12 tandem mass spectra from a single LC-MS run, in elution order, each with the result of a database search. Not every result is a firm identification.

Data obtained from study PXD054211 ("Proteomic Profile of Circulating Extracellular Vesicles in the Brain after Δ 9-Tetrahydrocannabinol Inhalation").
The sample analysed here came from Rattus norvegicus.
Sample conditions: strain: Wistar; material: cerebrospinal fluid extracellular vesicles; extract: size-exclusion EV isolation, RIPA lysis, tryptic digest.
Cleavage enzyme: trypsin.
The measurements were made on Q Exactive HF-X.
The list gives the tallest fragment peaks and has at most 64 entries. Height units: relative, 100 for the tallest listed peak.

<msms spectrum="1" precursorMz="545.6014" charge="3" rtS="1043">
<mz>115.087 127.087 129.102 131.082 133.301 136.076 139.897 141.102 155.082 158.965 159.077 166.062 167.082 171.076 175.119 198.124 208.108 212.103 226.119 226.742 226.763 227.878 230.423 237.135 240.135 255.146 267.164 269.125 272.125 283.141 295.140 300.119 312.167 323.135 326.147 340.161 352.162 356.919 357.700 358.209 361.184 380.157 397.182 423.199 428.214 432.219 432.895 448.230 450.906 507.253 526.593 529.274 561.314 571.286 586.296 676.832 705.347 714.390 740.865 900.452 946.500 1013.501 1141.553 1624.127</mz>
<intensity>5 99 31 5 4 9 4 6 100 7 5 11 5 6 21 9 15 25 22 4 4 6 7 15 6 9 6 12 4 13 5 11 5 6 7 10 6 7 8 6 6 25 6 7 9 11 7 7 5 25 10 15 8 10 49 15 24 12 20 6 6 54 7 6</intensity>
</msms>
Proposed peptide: GPAGPNGAP[Oxidation]GEKGPAGER [fairly confident]
Mods: oxidation on P9
Molecular formula: C67H107N23O25
Calculated monoisotopic mass: 1633.7808 Da
Annotated peaks: 175.12 y1; 361.18 y3; 432.22 y4; 529.27 y5; 586.30 y6; 714.39 y7; 357.70 y7 2+; 900.45 y9; 1013.50 y10; 507.25 y10 2+; 1141.55 y12; 571.29 y12 2+; 676.83 y14 2+; 705.35 y15 2+; 740.87 y16 2+; 526.59 y17 3+; 155.08 b2; 226.12 b3; 283.14 b4; 208.11 b3-H2O; 127.09 a2; 198.12 a3; 255.15 a4; 171.08 internal P[Oxidation]G; 212.10 internal PN; 269.13 internal GPN; 300.12 internal P[Oxidation]GE; 326.15 internal GPNG; 340.16 internal AGPN; 428.21 internal P[Oxidation]GEK

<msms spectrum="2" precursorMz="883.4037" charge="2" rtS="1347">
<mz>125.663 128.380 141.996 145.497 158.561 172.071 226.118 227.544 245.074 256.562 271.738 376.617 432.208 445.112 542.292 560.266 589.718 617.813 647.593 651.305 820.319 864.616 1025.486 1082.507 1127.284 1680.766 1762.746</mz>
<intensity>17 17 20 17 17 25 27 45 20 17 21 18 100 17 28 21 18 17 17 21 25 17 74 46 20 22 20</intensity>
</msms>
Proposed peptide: NGETGPQGPP[Oxidation]GPTGAP[Oxidation]GDK [doubtful]
Annotated peaks: 432.21 y4; 560.27 y6; 1025.49 y11; 1082.51 y12; 172.07 b2

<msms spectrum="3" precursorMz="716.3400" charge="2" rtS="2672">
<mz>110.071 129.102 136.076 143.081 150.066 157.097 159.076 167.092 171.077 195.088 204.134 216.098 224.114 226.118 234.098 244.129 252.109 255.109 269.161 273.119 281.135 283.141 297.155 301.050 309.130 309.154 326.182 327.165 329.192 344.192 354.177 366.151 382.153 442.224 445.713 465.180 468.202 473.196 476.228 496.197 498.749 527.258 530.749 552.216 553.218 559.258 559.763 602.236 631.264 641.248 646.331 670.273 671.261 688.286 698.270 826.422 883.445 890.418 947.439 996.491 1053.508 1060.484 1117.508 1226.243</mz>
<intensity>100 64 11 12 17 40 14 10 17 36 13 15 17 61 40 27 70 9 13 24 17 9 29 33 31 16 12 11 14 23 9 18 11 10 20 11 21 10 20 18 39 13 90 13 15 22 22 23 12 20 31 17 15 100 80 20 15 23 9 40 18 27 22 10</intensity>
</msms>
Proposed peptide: GVSAGP[Oxidation]GPM[Oxidation]GLM[Oxidation]GPR [tentative]; else GVSAGP[Oxidation]GP[Oxidation]MGLM[Oxidation]GPR [doubtful]
The site of the modification is ambiguous.
Annotated peaks under the best match: 329.19 y3; 476.23 y4; 646.33 y6; 890.42 y8; 445.71 y8 2+; 947.44 y9; 1060.48 y10; 530.75 y10 2+; 1117.51 y11; 559.26 y11 2+; 157.10 b2; 244.13 b3; 826.42 y8-CH4SO; 883.45 y9-CH4SO; 996.49 y10-CH4SO; 498.75 y10-CH4SO 2+; 1053.51 y11-CH4SO; 527.26 y11-CH4SO 2+; 226.12 b3-H2O; 297.16 b4-H2O; 354.18 b5-H2O; 129.10 a2; 216.10 internal SAG; 465.18 internal M[Oxidation]GLM[Oxidation]; 559.76 y11 2+ 13C

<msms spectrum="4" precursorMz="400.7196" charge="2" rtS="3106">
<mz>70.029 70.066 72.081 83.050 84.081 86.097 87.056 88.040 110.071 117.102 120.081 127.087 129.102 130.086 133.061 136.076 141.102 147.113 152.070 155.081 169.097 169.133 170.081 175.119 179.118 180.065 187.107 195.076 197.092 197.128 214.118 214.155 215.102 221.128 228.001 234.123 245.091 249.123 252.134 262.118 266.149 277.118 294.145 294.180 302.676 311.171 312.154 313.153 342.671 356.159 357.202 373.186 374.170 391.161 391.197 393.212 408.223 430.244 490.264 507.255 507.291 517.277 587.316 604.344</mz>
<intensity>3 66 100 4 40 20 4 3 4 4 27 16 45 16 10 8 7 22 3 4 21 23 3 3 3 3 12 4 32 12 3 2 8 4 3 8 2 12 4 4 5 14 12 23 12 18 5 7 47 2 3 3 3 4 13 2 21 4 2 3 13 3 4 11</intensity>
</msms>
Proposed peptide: VD[Dehydrated]PVNFK [fairly confident]
Mods: dehydration on D2
Molecular formula: C38H57N9O10
Calculated monoisotopic mass: 799.4228 Da
Annotated peaks: 147.11 y1; 294.18 y2; 408.22 y3; 507.29 y4; 604.34 y5; 302.68 y5 2+; 197.09 b2; 294.15 b3; 393.21 b4; 507.26 b5; 129.10 y1-H2O; 130.09 y1-NH3; 391.20 y3-NH3; 490.26 y4-NH3; 587.32 y5-NH3; 342.67 y6-NH3 2+; 169.10 a2; 266.15 a3; 169.13 internal PV-CO; 195.08 internal D[Dehydrated]P; 197.13 internal PV; 214.12 internal VN; 234.12 internal NF-CO; 262.12 internal NF; 311.17 internal PVN; 70.07 P immonium; 72.08 V immonium; 84.08 K-NH3 immonium; 87.06 N immonium; 120.08 F immonium

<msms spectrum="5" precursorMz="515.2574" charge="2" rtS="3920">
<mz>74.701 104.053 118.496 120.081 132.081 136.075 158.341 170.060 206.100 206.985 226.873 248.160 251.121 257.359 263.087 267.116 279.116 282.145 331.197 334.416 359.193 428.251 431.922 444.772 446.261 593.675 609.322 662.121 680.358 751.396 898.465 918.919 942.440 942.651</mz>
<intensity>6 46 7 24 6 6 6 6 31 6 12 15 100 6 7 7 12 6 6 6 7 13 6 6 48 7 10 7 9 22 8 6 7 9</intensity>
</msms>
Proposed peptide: none found

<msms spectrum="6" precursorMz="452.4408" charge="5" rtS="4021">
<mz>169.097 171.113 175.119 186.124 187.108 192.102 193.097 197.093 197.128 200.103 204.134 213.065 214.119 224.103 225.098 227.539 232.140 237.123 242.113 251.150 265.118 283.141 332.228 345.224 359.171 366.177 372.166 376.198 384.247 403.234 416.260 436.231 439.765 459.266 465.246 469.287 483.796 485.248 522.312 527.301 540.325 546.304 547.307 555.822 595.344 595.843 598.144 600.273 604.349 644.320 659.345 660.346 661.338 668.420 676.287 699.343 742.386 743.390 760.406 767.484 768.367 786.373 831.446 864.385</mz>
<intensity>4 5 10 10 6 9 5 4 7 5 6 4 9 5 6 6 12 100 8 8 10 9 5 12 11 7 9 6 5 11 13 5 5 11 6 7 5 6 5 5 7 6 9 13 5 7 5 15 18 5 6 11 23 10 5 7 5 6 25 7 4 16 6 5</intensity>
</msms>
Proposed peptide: TYFSHIDVSPGSAQVKAHGKK via the M+1 peak [confident]
Mods: none
Molecular formula: C101H157N29O30
Calculated monoisotopic mass: 2256.1651 Da
Annotated peaks: 332.23 y3; 469.29 y4; 540.33 y5; 668.42 y6; 767.48 y7; 384.25 y7 2+; 483.80 y9 2+; 555.82 y11 2+; 604.35 y12 2+; 403.23 y12 3+; 265.12 b2; 864.39 b7; 439.77 y8-NH3 2+; 547.31 y11-NH3 2+; 595.34 y12-H2O 2+; 366.18 b6-H2O 2+; 786.37 b15-H2O 2+; 237.12 a2; 169.10 internal VS-H2O; 186.12 internal GK; 187.11 internal VS; 200.10 internal AQ; 224.10 internal SPG-H2O; 225.10 internal SH; 242.11 internal SPG; 251.15 internal HI; 372.17 internal FSH; 465.25 internal HIDV; 485.25 internal FSHI; 595.84 y12-H2O 2+ 13C

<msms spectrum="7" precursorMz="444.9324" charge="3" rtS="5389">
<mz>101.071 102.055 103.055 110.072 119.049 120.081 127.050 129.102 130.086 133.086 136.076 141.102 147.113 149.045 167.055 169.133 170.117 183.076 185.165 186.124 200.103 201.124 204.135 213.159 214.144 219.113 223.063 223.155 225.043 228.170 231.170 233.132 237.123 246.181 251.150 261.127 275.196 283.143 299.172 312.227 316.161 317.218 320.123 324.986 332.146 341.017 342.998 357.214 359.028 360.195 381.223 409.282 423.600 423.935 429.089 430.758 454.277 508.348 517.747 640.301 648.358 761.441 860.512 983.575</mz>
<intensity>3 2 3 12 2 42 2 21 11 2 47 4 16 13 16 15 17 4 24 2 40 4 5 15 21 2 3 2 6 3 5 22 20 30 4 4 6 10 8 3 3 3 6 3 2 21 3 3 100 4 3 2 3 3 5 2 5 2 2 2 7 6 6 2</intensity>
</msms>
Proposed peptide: M[Oxidation]IVIVLGHHLGK [confident]
Mods: oxidation on M1
Molecular formula: C61H105N17O14S
Calculated monoisotopic mass: 1331.7748 Da
Specificity: one end was not made by the enzyme
Annotated peaks: 147.11 y1; 204.14 y2; 317.22 y3; 454.28 y4; 648.36 y6; 761.44 y7; 381.22 y7 2+; 860.51 y8; 430.76 y8 2+; 261.13 b2; 360.20 b3; 129.10 y1-H2O; 130.09 y1-NH3; 186.12 y2-H2O; 409.28 b4-CH4SO; 508.35 b5-CH4SO; 233.13 a2; 423.60 precursor-CH4SO 3+; 110.07 H immonium; 423.94 precursor-CH4SO 3+ 13C

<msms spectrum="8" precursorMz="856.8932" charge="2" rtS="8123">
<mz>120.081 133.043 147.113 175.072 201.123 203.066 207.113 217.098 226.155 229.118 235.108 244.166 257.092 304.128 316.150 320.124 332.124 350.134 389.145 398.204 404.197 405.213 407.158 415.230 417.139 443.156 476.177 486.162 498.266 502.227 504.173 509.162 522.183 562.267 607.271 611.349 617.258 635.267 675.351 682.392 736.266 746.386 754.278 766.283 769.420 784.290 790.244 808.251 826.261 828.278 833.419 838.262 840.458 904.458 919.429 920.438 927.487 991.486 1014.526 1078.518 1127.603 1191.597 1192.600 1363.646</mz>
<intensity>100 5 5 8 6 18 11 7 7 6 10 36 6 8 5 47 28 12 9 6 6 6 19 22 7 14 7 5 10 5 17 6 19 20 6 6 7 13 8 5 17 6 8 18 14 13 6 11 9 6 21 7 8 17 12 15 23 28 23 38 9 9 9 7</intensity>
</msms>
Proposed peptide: DSFGDLSSASAIM[Oxidation]GNPK [confident]
Mods: oxidation on M13
Molecular formula: C71H113N19O28S
Calculated monoisotopic mass: 1711.7723 Da
Specificity: one end was not made by the enzyme
Annotated peaks: 147.11 y1; 244.17 y2; 415.23 y4; 562.27 y5; 675.35 y6; 746.39 y7; 833.42 y8; 904.46 y9; 991.49 y10; 1078.52 y11; 1191.60 y12; 1363.65 y14; 203.07 b2; 350.13 b3; 407.16 b4; 522.18 b5; 635.27 b6; 226.16 y2-H2O; 398.20 y4-NH3; 498.27 y5-CH4SO; 611.35 y6-CH4SO; 682.39 y7-CH4SO; 769.42 y8-CH4SO; 840.46 y9-CH4SO; 927.49 y10-CH4SO; 1014.53 y11-CH4SO; 1127.60 y12-CH4SO; 332.12 b3-H2O; 389.15 b4-H2O; 504.17 b5-H2O; 617.26 b6-H2O; 175.07 a2; 607.27 a6; 201.12 internal LS; 207.11 internal SF-CO; 217.10 internal SF-H2O; 229.12 internal DL; 235.11 internal SF; 316.15 internal DLS; 320.12 internal FGD; 120.08 F immonium; 1192.60 y12 13C

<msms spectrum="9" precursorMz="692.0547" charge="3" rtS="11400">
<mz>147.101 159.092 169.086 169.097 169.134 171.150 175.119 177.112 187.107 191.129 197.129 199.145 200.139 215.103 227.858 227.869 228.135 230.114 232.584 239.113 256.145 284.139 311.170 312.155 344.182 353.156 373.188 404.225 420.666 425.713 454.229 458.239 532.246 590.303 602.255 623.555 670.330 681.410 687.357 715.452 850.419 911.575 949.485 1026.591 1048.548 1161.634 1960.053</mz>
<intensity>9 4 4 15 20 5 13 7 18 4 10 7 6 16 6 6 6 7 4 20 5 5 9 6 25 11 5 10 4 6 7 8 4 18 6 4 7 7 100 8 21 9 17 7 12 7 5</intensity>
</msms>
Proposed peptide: IGGETLGRLLIVYPWTQR via the M+2 peak [tentative]; else LGGETLGRLLIVYPWTQR via the M+2 peak [tentative]
These differ only by I and L, which have the same mass.
Annotated peaks under the best match: 175.12 y1; 404.23 y3; 590.30 y4; 687.36 y5; 344.18 y5 2+; 850.42 y6; 425.71 y6 2+; 949.49 y7; 228.14 b3; 670.33 y5-NH3; 200.14 a3; 230.11 internal TQ; 256.15 internal PW-CO; 284.14 internal PW; 159.09 W immonium

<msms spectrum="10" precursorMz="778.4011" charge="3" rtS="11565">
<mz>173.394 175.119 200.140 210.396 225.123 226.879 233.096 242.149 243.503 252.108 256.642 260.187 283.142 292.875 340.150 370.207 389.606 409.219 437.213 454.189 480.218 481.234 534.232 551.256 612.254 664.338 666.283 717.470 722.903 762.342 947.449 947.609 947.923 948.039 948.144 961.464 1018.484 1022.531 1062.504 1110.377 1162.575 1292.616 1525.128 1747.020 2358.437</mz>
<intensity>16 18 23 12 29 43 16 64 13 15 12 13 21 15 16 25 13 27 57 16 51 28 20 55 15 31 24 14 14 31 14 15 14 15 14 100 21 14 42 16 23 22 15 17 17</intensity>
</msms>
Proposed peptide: LQQVEDLLTMVTPGNSFFHR via the M+1 peak [fairly confident]
Mods: none
Molecular formula: C104H162N28O31S
Calculated monoisotopic mass: 2331.1682 Da
Annotated peaks: 175.12 y1; 961.46 y8; 481.23 y8 2+; 1062.50 y9; 1292.62 y11; 242.15 b2; 370.21 b3; 225.12 b2-NH3

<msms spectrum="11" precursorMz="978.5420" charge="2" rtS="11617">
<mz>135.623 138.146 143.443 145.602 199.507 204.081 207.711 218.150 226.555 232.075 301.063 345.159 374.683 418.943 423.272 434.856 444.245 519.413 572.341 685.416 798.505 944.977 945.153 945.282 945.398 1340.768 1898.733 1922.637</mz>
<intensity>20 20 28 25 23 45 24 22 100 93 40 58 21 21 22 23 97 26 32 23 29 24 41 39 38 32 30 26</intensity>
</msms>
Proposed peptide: C[Carbamidomethyl]ALTAVDQSVLLLKPEAK [fairly confident]
Mods: carbamidomethylation on C1
Molecular formula: C86H150N22O27S
Calculated monoisotopic mass: 1955.0761 Da
Specificity: one end was not made by the enzyme
Annotated peaks: 218.15 y2; 444.25 y4; 572.34 y5; 798.51 y7; 1340.77 y12; 232.08 b2; 345.16 b3; 204.08 a2

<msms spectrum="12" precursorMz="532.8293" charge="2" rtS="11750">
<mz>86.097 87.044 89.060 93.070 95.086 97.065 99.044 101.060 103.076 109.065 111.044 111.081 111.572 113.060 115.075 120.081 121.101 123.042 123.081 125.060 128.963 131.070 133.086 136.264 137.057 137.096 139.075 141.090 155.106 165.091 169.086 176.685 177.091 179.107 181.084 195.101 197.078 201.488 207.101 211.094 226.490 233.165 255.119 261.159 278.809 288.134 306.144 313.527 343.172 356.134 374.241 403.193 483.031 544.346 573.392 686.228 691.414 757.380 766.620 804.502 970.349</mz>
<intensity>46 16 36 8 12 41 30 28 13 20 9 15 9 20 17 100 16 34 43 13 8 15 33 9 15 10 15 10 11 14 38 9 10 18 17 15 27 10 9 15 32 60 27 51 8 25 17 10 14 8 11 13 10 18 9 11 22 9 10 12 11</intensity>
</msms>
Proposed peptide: FLLFGLLGGK [tentative]
Annotated peaks: 544.35 y6; 261.16 b2; 374.24 b3; 691.41 b6; 804.50 b7; 233.17 a2; 86.10 L/I immonium; 120.08 F immonium